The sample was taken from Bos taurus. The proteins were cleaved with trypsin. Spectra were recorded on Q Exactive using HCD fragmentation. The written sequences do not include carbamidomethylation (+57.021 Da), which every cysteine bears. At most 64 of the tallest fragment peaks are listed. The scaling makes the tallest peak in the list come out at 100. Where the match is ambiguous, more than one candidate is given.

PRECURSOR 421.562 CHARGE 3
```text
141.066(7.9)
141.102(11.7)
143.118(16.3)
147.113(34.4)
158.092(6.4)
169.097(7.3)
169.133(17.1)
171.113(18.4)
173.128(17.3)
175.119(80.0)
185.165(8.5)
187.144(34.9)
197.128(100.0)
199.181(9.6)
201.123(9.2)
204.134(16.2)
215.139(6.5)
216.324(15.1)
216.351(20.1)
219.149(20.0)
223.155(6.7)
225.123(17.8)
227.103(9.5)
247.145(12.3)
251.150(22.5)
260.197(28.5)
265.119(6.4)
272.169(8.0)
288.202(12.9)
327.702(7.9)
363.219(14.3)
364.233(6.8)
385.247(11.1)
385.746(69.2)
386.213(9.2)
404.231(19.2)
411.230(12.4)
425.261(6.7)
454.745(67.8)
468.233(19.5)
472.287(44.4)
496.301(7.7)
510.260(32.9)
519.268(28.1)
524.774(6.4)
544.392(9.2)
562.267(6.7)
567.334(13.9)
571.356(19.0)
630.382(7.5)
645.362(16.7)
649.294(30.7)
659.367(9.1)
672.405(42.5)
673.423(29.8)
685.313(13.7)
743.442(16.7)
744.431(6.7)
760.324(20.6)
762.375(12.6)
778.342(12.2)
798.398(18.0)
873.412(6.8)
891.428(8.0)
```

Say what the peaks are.
y(1) 147.113
y(2) 204.134
y(7) 685.313
y(8) 798.398
y(9)++ 468.233
y(10)++ 524.774
b(2) 215.139
b(2)-H2O 197.128
a(2) 187.144
internal LLH 364.233

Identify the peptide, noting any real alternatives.
TLLHLGSSYSGK
Chance of being right: 99%
Also possible: n/a
Further peaks fit a co-eluting peptide: VATVSLPR (2+, m/z 421.76): b(2) 171.113, y(1) 175.119, y(4) 472.287, y(5) 571.356, y(6) 672.405, y(7) 743.442